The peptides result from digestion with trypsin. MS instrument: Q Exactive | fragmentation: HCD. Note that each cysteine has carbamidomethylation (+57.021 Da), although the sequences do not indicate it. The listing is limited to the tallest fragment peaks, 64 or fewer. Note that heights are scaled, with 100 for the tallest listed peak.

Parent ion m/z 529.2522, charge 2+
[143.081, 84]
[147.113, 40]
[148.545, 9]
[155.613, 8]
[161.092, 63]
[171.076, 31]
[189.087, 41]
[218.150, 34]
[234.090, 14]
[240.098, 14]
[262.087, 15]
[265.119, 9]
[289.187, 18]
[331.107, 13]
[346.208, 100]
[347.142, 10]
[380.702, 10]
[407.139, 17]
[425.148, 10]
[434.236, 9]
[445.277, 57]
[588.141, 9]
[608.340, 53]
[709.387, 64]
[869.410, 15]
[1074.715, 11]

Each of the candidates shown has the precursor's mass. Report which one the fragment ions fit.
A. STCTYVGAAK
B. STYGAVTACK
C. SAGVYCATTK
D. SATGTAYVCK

Answer: A (STCTYVGAAK). Compare the matched b and y ions: 9 for A, 3 for B, 1 for C and 1 for D.

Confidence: confident, 99%
Peak assignments: int AA 143.08, y1 147.11, a2 161.09, b2-H2O 171.08, b2 189.09, y2 218.15, int TC-CO 234.09, int TC 262.09, int TY 265.12, y3 289.19, b3-H2O 331.11, y4 346.21, int CTY-H2O 407.14, int CTY 425.15, y5 445.28, y6 608.34, y7 709.39, y8 869.41